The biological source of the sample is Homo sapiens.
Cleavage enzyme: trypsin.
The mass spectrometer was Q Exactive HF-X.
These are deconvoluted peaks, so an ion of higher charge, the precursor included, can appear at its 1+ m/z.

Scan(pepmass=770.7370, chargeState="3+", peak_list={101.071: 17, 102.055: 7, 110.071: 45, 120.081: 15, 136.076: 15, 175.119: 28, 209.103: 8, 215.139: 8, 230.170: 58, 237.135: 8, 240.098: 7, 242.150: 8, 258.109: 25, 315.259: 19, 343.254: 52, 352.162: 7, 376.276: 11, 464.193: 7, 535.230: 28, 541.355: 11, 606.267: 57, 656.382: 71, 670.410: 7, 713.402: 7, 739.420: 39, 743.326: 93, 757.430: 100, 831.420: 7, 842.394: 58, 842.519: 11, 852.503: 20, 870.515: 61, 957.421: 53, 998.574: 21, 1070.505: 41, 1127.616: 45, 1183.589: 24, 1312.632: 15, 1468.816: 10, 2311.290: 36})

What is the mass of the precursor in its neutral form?
Mass (neutral) 2309.189 Da, computed as (m/z − 1.00728) × 3.

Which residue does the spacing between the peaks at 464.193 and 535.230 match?
gap=71.037; residue=alanine (A); residue mass=71.037

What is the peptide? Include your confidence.
[+229.1629]-LPTDTLQELLDVHAAC[+57.0215]ER, secure, 99%

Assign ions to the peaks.
y1 (175.12); y3 (464.19); y4 (535.23); y5 (606.27); y6 (743.33); y7 (842.39); y8 (957.42); y9 (1070.51); y10 (1183.59); y11 (1312.63); b1 (343.25); b3 (541.36); b4 (656.38); b5 (757.43); b6 (870.52); b7 (998.57); b8 (1127.62); b11 (1468.82); b5-H2O (739.42); b6-H2O (852.50); a1 (315.26); a6 (842.52); HA internal (209.10); TL internal (215.14); VH internal (237.14); QE-H2O internal (240.10); LQ internal (242.15); QE internal (258.11); DVH internal (352.16); Imm-Q (101.07); Imm-E (102.06); Imm-H (110.07); cleaved tag (230.17)

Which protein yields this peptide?
Guanylate-binding protein 4 (GBP4, Q96PP9), residues 359 to 376.

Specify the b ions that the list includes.
b1, b3, b4, b5, b6, b7, b8 and b11.